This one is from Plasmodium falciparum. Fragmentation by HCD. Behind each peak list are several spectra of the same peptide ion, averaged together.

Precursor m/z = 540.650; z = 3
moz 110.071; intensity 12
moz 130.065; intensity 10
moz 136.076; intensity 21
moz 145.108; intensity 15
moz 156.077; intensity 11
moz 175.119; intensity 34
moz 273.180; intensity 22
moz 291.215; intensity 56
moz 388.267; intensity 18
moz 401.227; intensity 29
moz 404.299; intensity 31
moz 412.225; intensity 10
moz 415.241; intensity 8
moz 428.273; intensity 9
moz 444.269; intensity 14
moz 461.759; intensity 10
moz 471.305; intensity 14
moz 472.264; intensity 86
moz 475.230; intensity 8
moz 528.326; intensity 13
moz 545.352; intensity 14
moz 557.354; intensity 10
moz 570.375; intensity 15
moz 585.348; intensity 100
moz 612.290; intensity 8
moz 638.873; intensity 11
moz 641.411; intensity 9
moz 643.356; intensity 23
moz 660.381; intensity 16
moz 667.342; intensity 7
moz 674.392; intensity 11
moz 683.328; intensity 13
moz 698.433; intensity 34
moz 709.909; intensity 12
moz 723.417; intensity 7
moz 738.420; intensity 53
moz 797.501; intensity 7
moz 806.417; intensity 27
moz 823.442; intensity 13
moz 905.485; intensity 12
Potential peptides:
- [+144.1021]-GAAGALLVYDITRR [0.99]
Mods: an iTRAQ 4-plex tag on the N-terminus; Monoisotopic mass: 1618.9277 Da
Fragment annotation: 136.076: imm(Y) | 145.108: whole tag | 175.119: y1 | 273.180: y4++ | 401.227: b4 | 412.225: y6++ | 415.241: y3-NH3 | 444.269: a5 | 461.759: y7++ | 472.264: b5 | 528.326: y4-NH3 | 545.352: y4 | 557.354: a6 | 585.348: b6 | 638.873: y11++ | 643.356: y5-NH3 | 660.381: y5 | 674.392: y12++ | 698.433: b7 | 709.909: y13++ | 723.417: b13++ | 797.501: b8 | 806.417: y6-NH3 | 823.442: y6 | 905.485: y7-NH3